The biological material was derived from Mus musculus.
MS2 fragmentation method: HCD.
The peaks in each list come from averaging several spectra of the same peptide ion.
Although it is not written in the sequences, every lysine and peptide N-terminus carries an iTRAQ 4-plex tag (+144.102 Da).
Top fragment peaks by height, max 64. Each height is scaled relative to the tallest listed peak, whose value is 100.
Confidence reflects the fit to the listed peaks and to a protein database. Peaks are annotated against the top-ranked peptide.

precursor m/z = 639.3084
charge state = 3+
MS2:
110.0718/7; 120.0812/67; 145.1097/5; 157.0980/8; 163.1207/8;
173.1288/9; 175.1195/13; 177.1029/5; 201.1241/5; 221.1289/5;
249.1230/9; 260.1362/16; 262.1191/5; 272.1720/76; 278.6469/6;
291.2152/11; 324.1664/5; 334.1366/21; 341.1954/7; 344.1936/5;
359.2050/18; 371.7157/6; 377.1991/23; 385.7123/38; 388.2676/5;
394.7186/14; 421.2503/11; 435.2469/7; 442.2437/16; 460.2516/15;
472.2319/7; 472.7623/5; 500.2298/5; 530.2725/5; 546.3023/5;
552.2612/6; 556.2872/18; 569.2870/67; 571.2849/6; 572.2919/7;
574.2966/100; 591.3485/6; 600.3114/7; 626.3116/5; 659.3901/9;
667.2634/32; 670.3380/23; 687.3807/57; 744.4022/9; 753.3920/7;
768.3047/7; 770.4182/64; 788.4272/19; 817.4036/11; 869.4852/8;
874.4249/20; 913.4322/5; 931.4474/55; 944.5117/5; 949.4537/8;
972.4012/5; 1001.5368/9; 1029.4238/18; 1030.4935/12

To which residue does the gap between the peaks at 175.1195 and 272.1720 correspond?
Gap 97.0525: proline (P), residue mass 97.0528.

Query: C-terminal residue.
Arginine, written R.

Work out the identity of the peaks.
imm F: 120.0812
tag ion: 145.1097
int(VG): 157.0980
int(VT-CO): 173.1288
y1: 175.1195
int(VT): 201.1241
int(FT-CO): 221.1289
int(FT): 249.1230
b1: 260.1362
int(GGF): 262.1191
y2: 272.1720
y5++: 334.1366
b2-H2O: 341.1954
b2: 359.2050
b3-H2O: 442.2437
b3: 460.2516
y4-H3PO4: 472.2319
a4: 546.3023
b4-H2O: 556.2872
y5-H3PO4: 569.2870
b4: 574.2966
a5: 659.3901
y5: 667.2634
b5: 687.3807
y6: 768.3047
b6-H2O: 770.4182
b6: 788.4272
y7-H3PO4: 817.4036
b7-H2O: 869.4852
y8-H3PO4: 874.4249
y9-H3PO4: 931.4474
b8: 944.5117
y8: 972.4012
b9: 1001.5368
y9: 1029.4238

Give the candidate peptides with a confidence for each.
DVTNLTVGGFTPMS[+79.9663]PR - 99%

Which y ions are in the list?
y1, y2, y5, y6, y8 and y9.

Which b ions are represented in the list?
b1, b2, b3, b4, b5, b6, b8 and b9.

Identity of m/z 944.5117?
m/z 944.5117 is labelled b8, which refers to the first 8 residues (DVTNLTVG), charge 1+.